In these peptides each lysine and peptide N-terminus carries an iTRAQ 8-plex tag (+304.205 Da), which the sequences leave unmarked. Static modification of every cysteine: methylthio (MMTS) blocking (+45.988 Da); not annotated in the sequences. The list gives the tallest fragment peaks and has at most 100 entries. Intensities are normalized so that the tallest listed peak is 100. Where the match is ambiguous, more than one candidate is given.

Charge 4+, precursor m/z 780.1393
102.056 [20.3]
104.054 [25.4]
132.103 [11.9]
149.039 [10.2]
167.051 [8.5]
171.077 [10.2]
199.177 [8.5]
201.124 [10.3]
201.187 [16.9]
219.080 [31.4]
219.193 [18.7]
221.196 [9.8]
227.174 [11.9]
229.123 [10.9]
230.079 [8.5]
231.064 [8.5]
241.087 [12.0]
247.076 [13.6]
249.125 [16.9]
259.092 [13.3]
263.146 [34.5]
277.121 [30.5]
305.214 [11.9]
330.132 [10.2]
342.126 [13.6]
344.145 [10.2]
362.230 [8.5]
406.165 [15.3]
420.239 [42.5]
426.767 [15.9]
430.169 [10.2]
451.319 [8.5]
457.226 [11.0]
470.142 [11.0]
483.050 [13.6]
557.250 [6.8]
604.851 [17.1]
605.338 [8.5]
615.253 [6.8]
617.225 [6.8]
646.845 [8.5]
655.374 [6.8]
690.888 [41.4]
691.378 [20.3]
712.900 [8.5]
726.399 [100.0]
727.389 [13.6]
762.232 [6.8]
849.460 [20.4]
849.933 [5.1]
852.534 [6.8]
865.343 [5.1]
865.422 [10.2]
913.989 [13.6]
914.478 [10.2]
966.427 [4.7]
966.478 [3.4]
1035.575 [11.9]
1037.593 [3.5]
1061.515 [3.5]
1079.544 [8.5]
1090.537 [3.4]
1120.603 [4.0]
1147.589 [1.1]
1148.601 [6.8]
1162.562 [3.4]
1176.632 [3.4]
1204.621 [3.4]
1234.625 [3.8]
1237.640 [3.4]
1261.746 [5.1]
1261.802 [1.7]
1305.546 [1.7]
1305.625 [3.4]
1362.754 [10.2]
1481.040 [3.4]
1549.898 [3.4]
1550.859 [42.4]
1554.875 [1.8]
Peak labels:
132.10	y1 +I
263.15	y2 +M
420.24	b1 +D
852.53	b2 +K
426.77	b2++
604.85	b6++
655.37	b7++ +T
690.89	b8++ +A
726.40	b9++ +A
1550.86	b10 +V
849.46	b11++ +F
913.99	b12++ +E
646.85	b7-NH3++
1362.75	b8-H2O
1305.63	b20-NH3++
219.08	DM-CO internal
227.17	LL internal
247.08	DM internal
259.09	EE internal
344.15	DDL internal
457.23	DDLL internal
102.06	imm(E)
104.05	imm(M)
305.21	whole tag
Candidate: DKPSGDTAAVFEEGGDVDDLLDMI
Probability correct: 0.90
Precursor mass error: -1.3 ppm
Explained intensity: 53%
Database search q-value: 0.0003
Protein: X-ray repair cross-complementing protein 5 (XRCC5, P13010)
Organism: Homo sapiens
Measured neutral mass: 3116.528 Da
Order not fixed by the main ion series: P3-D6, E13-D22

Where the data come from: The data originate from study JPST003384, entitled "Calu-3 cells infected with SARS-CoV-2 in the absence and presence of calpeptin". The sample was obtained from Homo sapiens. Conditions of this sample: strain: Calu-3; material: cells. For digestion, trypsin was used. MS instrument: TripleTOF 5600.